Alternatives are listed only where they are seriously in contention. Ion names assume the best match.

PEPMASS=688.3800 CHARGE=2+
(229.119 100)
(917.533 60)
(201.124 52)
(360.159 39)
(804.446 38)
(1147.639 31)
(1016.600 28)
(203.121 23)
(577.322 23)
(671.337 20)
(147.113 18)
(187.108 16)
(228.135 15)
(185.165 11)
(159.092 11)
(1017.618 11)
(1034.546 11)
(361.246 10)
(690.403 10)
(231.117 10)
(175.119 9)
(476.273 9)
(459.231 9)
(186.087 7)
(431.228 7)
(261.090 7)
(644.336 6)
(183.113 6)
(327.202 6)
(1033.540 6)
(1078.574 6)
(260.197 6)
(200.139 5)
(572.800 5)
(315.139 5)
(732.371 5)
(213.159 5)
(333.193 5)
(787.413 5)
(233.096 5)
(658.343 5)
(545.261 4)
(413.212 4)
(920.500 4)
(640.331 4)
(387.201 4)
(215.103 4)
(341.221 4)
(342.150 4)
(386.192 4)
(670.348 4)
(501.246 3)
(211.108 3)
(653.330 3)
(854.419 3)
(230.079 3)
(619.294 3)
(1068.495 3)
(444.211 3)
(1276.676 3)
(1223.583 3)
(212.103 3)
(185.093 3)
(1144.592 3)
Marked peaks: 147.113 (y1 +K), 260.197 (y2 +L), 361.246 (y3 +T), 476.273 (y4 +D), 577.322 (y5 +T), 690.403 (y6 +I), 804.446 (y7 +N), 917.533 (y8 +I), 1016.600 (y9 +V), 1147.639 (y10 +M), 1276.676 (y11 +E), 229.119 (b2 +VE), 360.159 (b3 +M), 459.231 (b4 +V), 787.413 (y7-NH3), 211.108 (b2-H2O), 342.150 (b3-H2O), 201.124 (a2), 185.165 (internal VI-CO), 200.139 (internal IN-CO), 203.121 (internal MV-CO), 213.159 (internal VI), 228.135 (internal IN), 231.117 (internal MV), 233.096 (internal EM-CO), 261.090 (internal EM), 327.202 (internal VIN), 341.221 (internal INI), 444.211 (internal NITD)
Sequence: VEMVINITDTLK, probability 99%
PTMs: none; Chemical formula: C60H106N14O20S; Calculated monoisotopic mass: 1374.7429 Da; Precursor mass error: +1.9 ppm; Bond coverage: 11 of 11

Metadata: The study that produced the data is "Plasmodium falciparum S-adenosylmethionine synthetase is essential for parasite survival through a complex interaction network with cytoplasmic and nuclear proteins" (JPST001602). Recorded for this sample: organism: Plasmodium falciparum; strain: NF54; extract: streptavidin pull-down of biotinylated proteins; method: nanoLC-MS/MS Orbitrap Exploris 480 DDA positive mode. Peptides were produced with trypsin as the protease. Fragmented by HCD.